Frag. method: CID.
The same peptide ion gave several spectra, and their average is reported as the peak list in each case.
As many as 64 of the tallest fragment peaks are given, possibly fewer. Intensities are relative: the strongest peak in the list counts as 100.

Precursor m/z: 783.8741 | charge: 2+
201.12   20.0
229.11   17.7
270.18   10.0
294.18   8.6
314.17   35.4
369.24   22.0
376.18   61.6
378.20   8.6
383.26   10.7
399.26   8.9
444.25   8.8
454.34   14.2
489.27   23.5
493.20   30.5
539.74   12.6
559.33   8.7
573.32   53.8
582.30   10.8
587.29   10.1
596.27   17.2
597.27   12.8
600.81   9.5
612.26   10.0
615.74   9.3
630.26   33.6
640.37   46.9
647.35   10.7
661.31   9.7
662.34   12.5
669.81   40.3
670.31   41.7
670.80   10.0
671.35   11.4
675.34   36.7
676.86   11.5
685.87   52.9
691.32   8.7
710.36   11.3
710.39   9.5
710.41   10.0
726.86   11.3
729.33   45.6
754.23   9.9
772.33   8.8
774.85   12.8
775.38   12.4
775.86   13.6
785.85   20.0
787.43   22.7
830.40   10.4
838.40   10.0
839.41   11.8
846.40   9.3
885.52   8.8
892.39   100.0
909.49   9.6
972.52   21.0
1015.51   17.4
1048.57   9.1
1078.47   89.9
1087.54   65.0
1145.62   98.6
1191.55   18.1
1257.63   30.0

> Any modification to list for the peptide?
Yes, record carbamidomethylation on C11.

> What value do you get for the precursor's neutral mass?
In daltons, 1565.734, from (m/z − 1.00728) × 2.

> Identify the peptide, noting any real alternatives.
{"DIFLWYVHGEC(+57.02)K": "99%"}

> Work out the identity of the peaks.
201.12: a2, 229.11: b2, 376.18: b3, 489.27: b4, 493.20: y4, 539.74: y8(2+), 587.29: y9-18(2+), 596.27: y9(2+), 612.26: y5-18, 630.26: y5, 647.35: a5, 661.31: y10-17(2+), 669.81: y10(2+), 670.31: y10(2+) 13C, 675.34: b5, 729.33: y6, 774.85: prec-18(2+), 775.38: prec-17(2+), 838.40: b6, 892.39: y7, 1078.47: y8, 1191.55: y9

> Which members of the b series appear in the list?
b2, b3, b4, b5 and b6.

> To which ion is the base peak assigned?
What appears at m/z 892.39 is y7, namely the last 7 residues (YVHGECK), charge 1+.

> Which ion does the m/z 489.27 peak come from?
The annotation at m/z 489.27 is b4, which stands for the first 4 residues (DIFL), charge 1+.